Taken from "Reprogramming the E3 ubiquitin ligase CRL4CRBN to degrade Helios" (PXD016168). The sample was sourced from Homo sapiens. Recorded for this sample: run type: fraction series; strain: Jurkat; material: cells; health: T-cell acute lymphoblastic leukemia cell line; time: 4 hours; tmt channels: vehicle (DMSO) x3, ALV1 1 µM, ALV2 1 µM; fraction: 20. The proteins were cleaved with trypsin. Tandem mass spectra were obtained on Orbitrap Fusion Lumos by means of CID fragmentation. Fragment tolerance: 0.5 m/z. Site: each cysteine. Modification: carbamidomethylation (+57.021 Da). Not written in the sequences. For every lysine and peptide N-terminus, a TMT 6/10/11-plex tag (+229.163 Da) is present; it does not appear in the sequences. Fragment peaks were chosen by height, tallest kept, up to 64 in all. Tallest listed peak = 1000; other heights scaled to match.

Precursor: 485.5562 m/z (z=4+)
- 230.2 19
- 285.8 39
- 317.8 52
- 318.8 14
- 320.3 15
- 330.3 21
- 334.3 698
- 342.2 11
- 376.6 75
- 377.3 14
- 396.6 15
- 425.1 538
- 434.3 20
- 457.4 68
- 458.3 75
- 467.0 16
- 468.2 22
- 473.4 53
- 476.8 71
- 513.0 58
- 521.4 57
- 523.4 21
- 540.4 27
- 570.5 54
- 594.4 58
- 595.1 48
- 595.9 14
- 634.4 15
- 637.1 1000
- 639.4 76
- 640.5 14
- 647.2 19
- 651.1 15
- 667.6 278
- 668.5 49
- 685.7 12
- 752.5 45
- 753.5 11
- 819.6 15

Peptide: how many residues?
Residues: 10.

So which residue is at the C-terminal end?
Lysine, i.e. K.

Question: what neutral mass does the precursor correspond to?
From (m/z − 1.00728) × 4 we get 1938.196 Da.

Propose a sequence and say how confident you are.
YFVLYKPPPK
Conf.: high, 99%
Alternative assignments: none

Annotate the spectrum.
637.1 = b6++; 334.3 = y4++; 667.6 = y4; 639.4 = b3; 458.3 = b5++; 513.0 = y5++; 570.5 = y3; 473.4 = y2; 668.5 = y4 isotope; 752.5 = b4; 285.8 = y3++; 540.4 = b2; 640.5 = b3 isotope; 753.5 = b4 isotope

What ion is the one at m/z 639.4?
m/z 639.4 is due to b3, that is, the first 3 residues (YFV), charge 1+.

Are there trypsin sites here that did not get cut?
Zero missed sites.